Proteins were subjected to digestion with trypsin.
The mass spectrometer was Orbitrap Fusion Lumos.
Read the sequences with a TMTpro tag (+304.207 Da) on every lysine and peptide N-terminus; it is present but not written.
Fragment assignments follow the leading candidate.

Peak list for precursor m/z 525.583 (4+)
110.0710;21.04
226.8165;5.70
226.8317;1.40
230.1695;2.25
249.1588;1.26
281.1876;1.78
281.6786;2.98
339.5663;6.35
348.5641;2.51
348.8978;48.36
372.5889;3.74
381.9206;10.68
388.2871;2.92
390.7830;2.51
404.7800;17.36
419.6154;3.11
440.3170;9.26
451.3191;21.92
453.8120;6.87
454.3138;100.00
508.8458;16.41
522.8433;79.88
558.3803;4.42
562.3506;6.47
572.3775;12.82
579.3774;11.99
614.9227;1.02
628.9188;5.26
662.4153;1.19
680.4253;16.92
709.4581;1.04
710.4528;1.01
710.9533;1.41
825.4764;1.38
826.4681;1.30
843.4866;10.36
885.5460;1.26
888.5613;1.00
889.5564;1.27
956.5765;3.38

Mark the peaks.
451.3191 (y1 +K) | 579.3774 (y2 +Q) | 680.4253 (y3 +T) | 843.4866 (y4 +Y) | 956.5765 (y5 +L) | 404.7800 (b2(2+) +KA) | 454.3138 (b3(2+) +V) | 522.8433 (b4(2+) +H) | 348.8978 (b4(3+)) | 572.3775 (b5(2+) +V) | 381.9206 (b5(3+)) | 628.9188 (b6(2+) +L) | 419.6154 (b6(3+)) | 710.4528 (b7(2+) +Y) | 562.3506 (y2-NH3) | 281.6786 (y2-NH3(2+)) | 662.4153 (y3-H2O) | 825.4764 (y4-H2O) | 826.4681 (y4-NH3) | 110.0710 (imm H) | 710.9533 (b7(2+) iso1)

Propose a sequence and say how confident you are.
KAVHVLYTQK, very high, 99%

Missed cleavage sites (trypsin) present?
The missed-cleavage count is 1, with no cut after K1.